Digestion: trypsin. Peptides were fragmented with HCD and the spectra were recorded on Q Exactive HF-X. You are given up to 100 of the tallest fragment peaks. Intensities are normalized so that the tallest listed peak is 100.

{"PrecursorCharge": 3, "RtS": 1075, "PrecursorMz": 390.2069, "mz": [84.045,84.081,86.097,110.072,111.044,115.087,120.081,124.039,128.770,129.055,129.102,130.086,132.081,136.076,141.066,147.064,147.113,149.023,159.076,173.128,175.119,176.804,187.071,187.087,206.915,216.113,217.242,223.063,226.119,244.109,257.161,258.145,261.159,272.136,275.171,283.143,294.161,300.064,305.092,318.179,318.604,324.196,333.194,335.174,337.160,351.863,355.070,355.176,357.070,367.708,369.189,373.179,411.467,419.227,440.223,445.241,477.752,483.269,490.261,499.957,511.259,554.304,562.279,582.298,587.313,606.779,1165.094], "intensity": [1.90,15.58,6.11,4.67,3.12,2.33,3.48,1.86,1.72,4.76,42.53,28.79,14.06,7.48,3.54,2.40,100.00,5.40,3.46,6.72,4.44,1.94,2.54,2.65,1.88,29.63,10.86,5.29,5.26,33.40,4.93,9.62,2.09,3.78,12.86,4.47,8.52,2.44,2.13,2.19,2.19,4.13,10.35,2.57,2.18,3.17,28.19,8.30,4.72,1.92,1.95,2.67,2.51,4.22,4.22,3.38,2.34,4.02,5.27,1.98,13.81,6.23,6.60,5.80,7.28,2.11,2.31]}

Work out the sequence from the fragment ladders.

Given a precursor m/z of 390.2069 and a charge of 3+, the neutral mass equals 1167.599 Da.

Reading from the C-terminal end, the y series starts at water plus a proton (19.018):
y1 147.113: +128.095 = K
y2 261.159: +114.046 = N
y3 318.179: +57.020 = G
y4 419.227: +101.048 = T
y5 490.261: +71.034 = A
y6 587.313: +97.052 = P
Gap between the last y ion and the whole peptide (MH+): 581.29 = a gap, left open

Start at 1.007 (a proton) and follow the b series from the N-terminus:
b2 272.136: +271.129 = possibly D + R
b3 369.189: +97.053 = P
b4 440.223: +71.034 = A
b5 511.259: +71.036 = A
b6 582.298: +71.039 = A

So far the sequence reads <271.129>PAAAPATGNK, with masses in place of the unread parts.

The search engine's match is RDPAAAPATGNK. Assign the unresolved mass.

271.129 = RD (calculated 271.128)
Calculated mass 1167.600 Da; observed 1167.599 Da.

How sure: 99%
Peaks accounted for:
84.08,Imm-K-NH3
129.10,y1-H2O
130.09,y1-NH3
147.11,y1
261.16,y2
272.14,b2
283.14,b6-NH3^2
294.16,y6^2
318.18,y3
369.19,b3
419.23,y4
440.22,b4
483.27,a5
490.26,y5
511.26,b5
554.30,a6
582.30,b6
587.31,y6